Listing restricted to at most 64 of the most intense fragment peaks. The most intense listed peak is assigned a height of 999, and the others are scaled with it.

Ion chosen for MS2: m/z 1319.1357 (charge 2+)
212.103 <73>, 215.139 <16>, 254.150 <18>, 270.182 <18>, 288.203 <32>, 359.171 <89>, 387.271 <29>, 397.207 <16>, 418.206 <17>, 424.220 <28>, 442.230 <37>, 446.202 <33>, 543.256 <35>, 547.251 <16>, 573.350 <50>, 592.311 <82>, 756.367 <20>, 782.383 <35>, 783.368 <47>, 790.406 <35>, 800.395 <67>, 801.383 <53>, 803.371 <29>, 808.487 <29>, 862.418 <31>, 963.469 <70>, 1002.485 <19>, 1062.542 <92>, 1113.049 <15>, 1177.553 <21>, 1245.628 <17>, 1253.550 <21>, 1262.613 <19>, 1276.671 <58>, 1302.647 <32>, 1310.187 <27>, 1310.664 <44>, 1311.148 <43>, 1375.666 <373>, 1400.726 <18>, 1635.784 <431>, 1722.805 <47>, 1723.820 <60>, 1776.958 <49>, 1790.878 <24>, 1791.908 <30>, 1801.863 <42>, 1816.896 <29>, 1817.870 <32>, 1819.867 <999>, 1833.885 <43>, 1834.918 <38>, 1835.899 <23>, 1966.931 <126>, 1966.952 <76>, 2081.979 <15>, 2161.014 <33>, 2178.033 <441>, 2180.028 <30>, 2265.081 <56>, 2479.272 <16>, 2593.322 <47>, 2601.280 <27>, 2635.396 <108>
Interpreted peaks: 288.203 (y2), 387.271 (y3), 573.350 (y4), 862.418 (y6), 963.469 (y7), 1062.542 (y8), 1177.553 (y9), 1375.666 (y11), 1635.784 (y13), 1722.805 (y14), 1819.867 (y15), 1966.931 (y16), 2178.033 (y18), 2265.081 (y19), 1002.485 (b10), 1262.613 (b12), 1801.863 (y15-H2O), 2161.014 (y18-NH3), 254.150 (b3-H2O), 442.230 (b5-H2O), 800.395 (b8-H2O), 801.383 (b8-NH3), 212.103 (PN internal), 215.139 (TL internal), 359.171 (PNF internal), 446.202 (SPNF internal), 543.256 (PNFPS internal), 1723.820 (y14 isotope)
Peptide: GTLTSPNFPSPYPTDVTC(cam)EWVIR
Assignment confidence: very strong
Mods: carbamidomethylation on C18
Formula: C119H177N29O37S
Error: -0.5 ppm
Order not fixed by the main ion series: G1-T4, P6-N7, P11-Y12, P13-T14, C18-E19, I22-R23

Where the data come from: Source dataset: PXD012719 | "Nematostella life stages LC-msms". Sampled organism(s): Nematostella vectensis. Digestion protease: trypsin. Spectra from Q Exactive. Fragment peaks have been charge-reduced to 1+ wherever their charge could be determined.